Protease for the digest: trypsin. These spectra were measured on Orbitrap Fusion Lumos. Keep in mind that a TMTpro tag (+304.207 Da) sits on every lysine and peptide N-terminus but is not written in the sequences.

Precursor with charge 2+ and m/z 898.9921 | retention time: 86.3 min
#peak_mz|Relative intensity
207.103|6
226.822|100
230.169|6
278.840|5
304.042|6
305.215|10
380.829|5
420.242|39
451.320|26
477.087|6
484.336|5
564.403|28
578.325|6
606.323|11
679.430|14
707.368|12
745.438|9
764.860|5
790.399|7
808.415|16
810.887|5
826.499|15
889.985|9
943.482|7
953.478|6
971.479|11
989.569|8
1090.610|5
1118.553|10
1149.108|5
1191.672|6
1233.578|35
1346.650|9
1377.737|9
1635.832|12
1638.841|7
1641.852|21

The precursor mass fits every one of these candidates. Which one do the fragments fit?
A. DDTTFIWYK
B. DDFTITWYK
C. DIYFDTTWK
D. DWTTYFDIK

D
b and y ions that find a matching peak: 4 for A, 4 for B, 4 for C and 15 for D.

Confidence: 0.99
Explained peaks: 451.320 y1 +K, 564.403 y2 +I, 679.430 y3 +D, 826.499 y4 +F, 989.569 y5 +Y, 1090.610 y6 +T, 1377.737 y8 +WT, 420.242 b1 +D, 606.323 b2 +W, 707.368 b3 +T, 808.415 b4 +T, 971.479 b5 +Y, 1118.553 b6 +F, 1233.578 b7 +D, 1346.650 b8 +I, 790.399 b4-H2O, 953.478 b5-H2O, 578.325 a2, 943.482 a5, 889.985 p-H2O^2, 305.215 tag ion